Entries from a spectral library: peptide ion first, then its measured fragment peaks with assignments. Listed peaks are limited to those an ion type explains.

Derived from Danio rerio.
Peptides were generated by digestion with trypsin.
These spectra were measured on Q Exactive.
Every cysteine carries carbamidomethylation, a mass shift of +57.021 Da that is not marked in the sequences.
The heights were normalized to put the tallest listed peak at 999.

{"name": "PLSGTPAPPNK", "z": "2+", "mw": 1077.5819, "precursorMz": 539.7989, "mz": [84.081,86.097,87.056,129.102,130.086,147.112,169.097,173.128,183.149,201.123,211.144,212.103,240.134,258.144,261.156,298.176,309.154,327.166,341.182,358.207,437.250,438.235,455.260,526.295,606.324,623.350,724.396,781.419,850.438,868.450,981.534], "intensity": [166,679,35,326,97,189,52,59,971,82,309,35,35,38,42,99,45,158,36,127,82,178,999,33,82,254,38,73,46,416,118], "label": ["Imm-K-17","Imm-L/I","Imm-N","y1-18","y1-17","y1","int PA","int LS-28","a2","int LS","b2","int PN","int LSG-18","int LSG","y2","b3","int PPN","int GTPA","y3-17","y3","y4-18","b5-18","y4","y5","b7-18","y6","y7","y8","y9-18","y9","y10"]}
Assignment confidence: 99%

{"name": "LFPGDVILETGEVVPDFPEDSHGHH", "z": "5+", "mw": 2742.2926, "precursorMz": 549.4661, "mz": [233.165,261.160,270.108,286.139,288.119,293.131,360.155,369.177,387.187,425.510,458.186,482.257,512.247,531.723,574.247,589.238,595.346,601.333,629.326,637.762,687.295,689.273,742.409,880.393,897.360,915.368,1062.443,1177.463,1274.512], "intensity": [673,183,531,190,249,111,364,390,121,291,491,471,136,524,143,99,167,110,270,812,102,193,284,98,145,999,136,126,149], "label": ["a2","b2","int PGD","int GEV","int ETG","y2","int PDF","int PGDV","int TGEV","y11^3","y8^2","int PGDVI","b5-18","y9^2","y5","y10^2","int PGDVIL","a6","b6","y11^2","y12^2","y6","b7","y16^2","y8-18","y8","y9","y10","y11"]}
Assignment confidence: 99%

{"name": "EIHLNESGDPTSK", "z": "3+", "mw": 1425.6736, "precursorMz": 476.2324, "mz": [102.055,110.071,127.050,129.102,130.086,145.060,147.113,171.113,173.056,181.097,199.108,215.139,216.134,216.626,234.145,251.150,260.086,268.130,286.139,317.182,335.192,359.679,362.181,365.192,380.193,414.235,432.245,493.278,547.271,589.309,604.293,607.321,691.324,718.351], "intensity": [293,267,59,281,121,60,213,73,44,62,89,86,93,270,335,87,51,80,46,44,183,38,359,60,220,178,999,74,63,344,310,92,160,147], "label": ["a1","Imm-H","int SG-18","y1-18","y1-17","int SG","y1","int PT-28","int GD","int PT-18","int PT","a2","y2-18","y4^2","y2","int IH","int SGD","int PTS-18","int PTS","y3-18","y3","b6-18^2","b3-18","int HLN","b3","y4-18","y4","b4","y5","b5-18","y6","b5","y7","b6-18"]}
Assignment confidence: 99%

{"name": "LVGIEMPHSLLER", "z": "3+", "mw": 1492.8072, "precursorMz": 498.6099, "mz": [110.071,175.119,185.164,213.159,300.155,377.713,417.237,426.238,617.361,754.414,851.471,982.506,1111.552], "intensity": [346,362,821,255,325,156,116,206,263,178,999,127,168], "label": ["Imm-H","y1","a2","b2","int GIE","y6^2","y3","y7^2","y5","y6","y7","y8","y9"]}
Assignment confidence: 99%

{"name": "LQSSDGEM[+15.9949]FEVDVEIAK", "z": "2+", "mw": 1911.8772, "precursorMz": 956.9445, "mz": [147.112,201.123,218.149,225.122,242.149,329.180,331.232,460.275,559.344,674.368,773.439,902.484,1049.547,1132.581,1318.654,1382.631,1383.639,1520.703,1607.738,1671.741], "intensity": [332,245,386,351,999,264,255,298,200,418,330,269,369,142,241,130,196,133,300,292], "label": ["y1","y2-17","y2","b2-17","b2","b3","y3","y4","y5","y6","y7","y8","y9","y10-64","y12-64","y12","y12 13C","y14-64","y15-64","y15"]}
Assignment confidence: 99%

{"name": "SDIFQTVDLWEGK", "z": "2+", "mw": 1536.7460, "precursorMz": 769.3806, "mz": [120.081,129.102,130.086,147.113,159.091,173.128,183.112,201.123,203.066,204.134,229.118,233.165,261.159,276.133,315.166,316.151,333.177,463.220,519.255,632.340,747.366,846.434,947.483,1075.550,1222.610], "intensity": [999,343,99,177,103,107,110,227,187,245,114,365,182,184,130,461,177,67,249,191,247,193,367,142,168], "label": ["Imm-F","y1-18","y1-17","y1","Imm-W","int TV-28","int TV-18","int TV","b2","y2","int DI","int IF-28","int IF","int FQ","y3-18","b3","y3","b4","y4","y5","y6","y7","y8","y9","y10"]}
Assignment confidence: 99%